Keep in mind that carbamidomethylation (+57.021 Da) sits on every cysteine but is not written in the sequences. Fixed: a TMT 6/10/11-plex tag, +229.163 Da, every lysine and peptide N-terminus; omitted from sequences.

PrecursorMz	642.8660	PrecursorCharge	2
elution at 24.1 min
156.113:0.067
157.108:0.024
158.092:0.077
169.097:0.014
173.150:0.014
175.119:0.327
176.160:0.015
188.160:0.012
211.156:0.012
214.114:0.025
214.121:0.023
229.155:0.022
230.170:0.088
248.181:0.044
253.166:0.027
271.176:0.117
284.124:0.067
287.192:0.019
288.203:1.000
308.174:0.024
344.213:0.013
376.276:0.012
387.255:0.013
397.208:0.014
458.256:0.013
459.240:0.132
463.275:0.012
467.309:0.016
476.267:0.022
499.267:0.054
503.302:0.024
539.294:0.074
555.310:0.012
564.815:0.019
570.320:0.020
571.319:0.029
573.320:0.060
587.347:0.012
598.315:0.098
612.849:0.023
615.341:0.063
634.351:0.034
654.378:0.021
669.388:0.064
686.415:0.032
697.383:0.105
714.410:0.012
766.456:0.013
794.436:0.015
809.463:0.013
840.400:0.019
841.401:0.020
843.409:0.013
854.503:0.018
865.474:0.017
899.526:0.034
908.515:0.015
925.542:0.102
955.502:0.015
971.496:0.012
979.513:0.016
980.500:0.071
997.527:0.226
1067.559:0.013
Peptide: GGDRVPADLR
Assignment confidence: 75%
Alternatives: GGDRVPADIR (20%)
Measured neutral mass: 1283.717 Da
Explained peaks, assuming the first: y1 (175.12), y2 (288.20), y5 (571.32), b1 (287.19), b2 (344.21), b3 (459.24), b4 (615.34), b5 (714.41), b8 (997.53), b8^2+ (499.27), y1-18 (157.11), y1-17 (158.09), y2-17 (271.18), y7-17 (809.46), b4-17 (598.32), b5-17 (697.38), b6-17 (794.44), b7-17 (865.47), b8-18 (979.51), b8-17 (980.50), a4 (587.35), a5 (686.42), parent-17^2+ (634.35), internal-PA (169.10), internal-PAD (284.12), internal-PADL (397.21), cleaved tag (230.17)

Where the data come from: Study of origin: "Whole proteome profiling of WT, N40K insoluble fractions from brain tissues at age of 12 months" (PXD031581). Derived from Mus musculus. Sample conditions: run type: fraction series; material: hippocampus; time: 12 months of age; extract: RIPA-insoluble fraction (8 M urea, 2% SDS); tmt mix: wild type and N40K transgenic; fraction: 25. The peptides come from proteins digested with trypsin. Fragmentation: HCD; instrument: Q Exactive HF.